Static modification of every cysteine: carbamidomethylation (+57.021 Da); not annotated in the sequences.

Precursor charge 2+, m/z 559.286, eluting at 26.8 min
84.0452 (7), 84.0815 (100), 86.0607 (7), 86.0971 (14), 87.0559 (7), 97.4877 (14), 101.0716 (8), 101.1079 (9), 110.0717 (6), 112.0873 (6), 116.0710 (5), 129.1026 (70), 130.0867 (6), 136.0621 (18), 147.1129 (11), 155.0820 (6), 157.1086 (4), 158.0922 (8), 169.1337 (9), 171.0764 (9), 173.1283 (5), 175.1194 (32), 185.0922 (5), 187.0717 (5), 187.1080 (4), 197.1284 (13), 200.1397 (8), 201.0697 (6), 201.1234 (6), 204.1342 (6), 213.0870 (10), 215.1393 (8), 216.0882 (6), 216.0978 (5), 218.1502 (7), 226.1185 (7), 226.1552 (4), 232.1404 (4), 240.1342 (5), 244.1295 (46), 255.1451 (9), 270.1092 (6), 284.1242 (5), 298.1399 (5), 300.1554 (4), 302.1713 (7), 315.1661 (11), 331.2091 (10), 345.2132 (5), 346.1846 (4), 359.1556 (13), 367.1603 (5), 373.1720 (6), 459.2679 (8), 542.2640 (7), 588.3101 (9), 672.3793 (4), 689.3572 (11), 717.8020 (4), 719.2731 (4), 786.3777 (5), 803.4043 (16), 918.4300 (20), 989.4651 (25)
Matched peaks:
- 175.1194: y1+
- 232.1404: y2+
- 346.1846: y3+
- 459.2679: y4+
- 588.3101: y5+
- 689.3572: y6+
- 803.4043: y7+
- 918.4300: y8+
- 989.4651: y9+
- 200.1397: b2+
- 315.1661: b3+
- 157.1086: y1-H2O+
- 158.0922: y1-NH3+
- 786.3777: y7-NH3+
- 298.1399: b3-NH3+
- 101.1079: a1+
- 84.0452: Imm-E-H2O
- 84.0815: Imm-K-NH3
- 86.0971: Imm-L/I
- 87.0559: Imm-N
- 112.0873: Imm-R-NH3
Candidate: KADNTELNGR
Confidence: 0.99
Modifications: none
Formula: C44H76N16O18
Intensity explained: 43%
Cleavages seen: 9 of 9
Residues the ladder does not order: none

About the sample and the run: Recorded for this sample: organism: Montipora capitata; material: coral tissue and skeletal matrix. Cleavage enzyme: trypsin. Run on Q Exactive, fragmented with HCD.